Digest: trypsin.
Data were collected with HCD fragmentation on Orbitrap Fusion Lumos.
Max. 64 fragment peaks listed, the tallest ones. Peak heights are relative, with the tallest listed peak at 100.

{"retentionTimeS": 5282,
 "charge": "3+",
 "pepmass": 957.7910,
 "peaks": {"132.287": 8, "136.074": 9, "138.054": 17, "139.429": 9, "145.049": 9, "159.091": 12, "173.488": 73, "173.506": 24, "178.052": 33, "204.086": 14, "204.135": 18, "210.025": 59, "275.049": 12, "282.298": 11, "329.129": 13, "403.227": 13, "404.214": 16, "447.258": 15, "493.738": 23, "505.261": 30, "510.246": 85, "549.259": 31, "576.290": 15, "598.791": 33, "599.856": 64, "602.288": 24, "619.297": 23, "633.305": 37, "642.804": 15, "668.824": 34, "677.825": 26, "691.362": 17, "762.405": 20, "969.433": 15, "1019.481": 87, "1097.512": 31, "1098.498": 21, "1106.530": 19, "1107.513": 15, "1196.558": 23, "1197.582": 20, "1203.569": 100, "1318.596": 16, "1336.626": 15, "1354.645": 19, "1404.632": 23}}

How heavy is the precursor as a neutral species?
2870.351 Da, i.e. (m/z − 1.00728) × 3.

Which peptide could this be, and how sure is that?
LWTHTSDQQVSAISNPSPC(cam)ASVTAEGK
ID confidence: 99%

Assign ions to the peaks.
imm. W 159.091 | y2 204.135 | PC(cam)A internal 329.129 | y4 404.214 | y5 505.261 | y10++ 510.246 | b9++ 549.259 | b10++ 598.791 | y12++ 602.288 | b11-H2O++ 633.305 | b12-H2O++ 668.824 | b12++ 677.825 | y7 691.362 | y8 762.405 | b8 969.433 | y10 1019.481 | b9 1097.512 | y11 1106.530 | b10 1196.558 | y12 1203.569 | b12-H2O 1336.626 | b12 1354.645 | y14 1404.632

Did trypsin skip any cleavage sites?
No site was missed.

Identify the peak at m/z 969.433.
m/z: 969.433 | Ion: b8 | Description: the first 8 residues (LWTHTSDQ), charge 1+

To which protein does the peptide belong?
Nucleoporin NDC1 (Ndc1, Q8VCB1), residues 483 to 509.